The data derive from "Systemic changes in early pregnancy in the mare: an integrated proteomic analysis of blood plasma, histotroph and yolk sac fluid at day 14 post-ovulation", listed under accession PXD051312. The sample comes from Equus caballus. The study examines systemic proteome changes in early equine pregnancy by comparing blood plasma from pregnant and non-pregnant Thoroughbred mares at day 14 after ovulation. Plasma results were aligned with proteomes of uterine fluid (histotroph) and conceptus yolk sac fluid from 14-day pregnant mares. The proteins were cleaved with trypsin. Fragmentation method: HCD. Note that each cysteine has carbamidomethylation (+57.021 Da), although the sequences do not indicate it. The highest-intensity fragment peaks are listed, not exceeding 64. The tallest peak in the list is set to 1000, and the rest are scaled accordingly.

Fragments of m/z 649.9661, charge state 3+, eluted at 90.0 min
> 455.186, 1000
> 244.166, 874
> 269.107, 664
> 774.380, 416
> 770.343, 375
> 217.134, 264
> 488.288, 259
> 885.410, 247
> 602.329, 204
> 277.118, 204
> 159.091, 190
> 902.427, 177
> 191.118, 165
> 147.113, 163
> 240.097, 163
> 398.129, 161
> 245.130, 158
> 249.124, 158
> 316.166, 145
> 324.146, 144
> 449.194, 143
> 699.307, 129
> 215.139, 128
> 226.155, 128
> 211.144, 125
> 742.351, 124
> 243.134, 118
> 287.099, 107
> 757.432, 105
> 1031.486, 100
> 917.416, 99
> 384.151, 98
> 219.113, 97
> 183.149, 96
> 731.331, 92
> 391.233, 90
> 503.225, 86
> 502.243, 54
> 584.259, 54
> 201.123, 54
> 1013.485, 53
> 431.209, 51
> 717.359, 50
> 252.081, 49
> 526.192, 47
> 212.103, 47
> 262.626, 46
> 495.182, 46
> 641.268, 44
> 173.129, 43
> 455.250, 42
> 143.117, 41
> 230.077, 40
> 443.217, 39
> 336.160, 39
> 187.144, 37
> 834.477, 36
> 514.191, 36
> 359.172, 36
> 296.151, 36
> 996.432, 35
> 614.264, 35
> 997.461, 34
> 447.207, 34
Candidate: MHWPFAFEQGDNPFPK (prob. 99%)
Modified residues: none | Theoretical neutral mass: 1946.8774 Da | Precursor error: -0.5 ppm | Bonds covered: 13 of 15 | Observed mass: 1946.876 Da | Order not fixed by the main ion series: M1-H2, P4-F5
Annotated peaks:
| m/z | ion |
|---|---|
| 455.186 | b3 |
| 244.166 | y2 |
| 269.107 | b2 |
| 774.380 | y7 |
| 770.343 | b6 |
| 217.134 | int. PF-CO |
| 488.288 | y4 |
| 885.410 | y8-NH3 |
| 602.329 | y5 |
| 277.118 | int. FE |
| 159.091 | imm W |
| 902.427 | y8 |
| 191.118 | int. FA-CO |
| 147.113 | y1 |
| 245.130 | int. PF |
| 249.124 | int. FE-CO |
| 316.166 | int. PFA |
| 324.146 | int. HW |
| 699.307 | b5 |
| 226.155 | y2-H2O |
| 742.351 | a6 |
| 287.099 | int. GDN |
| 1031.486 | y9 |
| 917.416 | b7 |
| 384.151 | int. GDNP |
| 219.113 | int. FA |
| 391.233 | y3 |
| 502.243 | int. WPFA |
| 431.209 | int. WPF |
| 717.359 | y6 |
| 212.103 | int. NP |
| 230.077 | int. DN |
| 359.172 | int. NPF |
| 296.151 | int. HW-CO |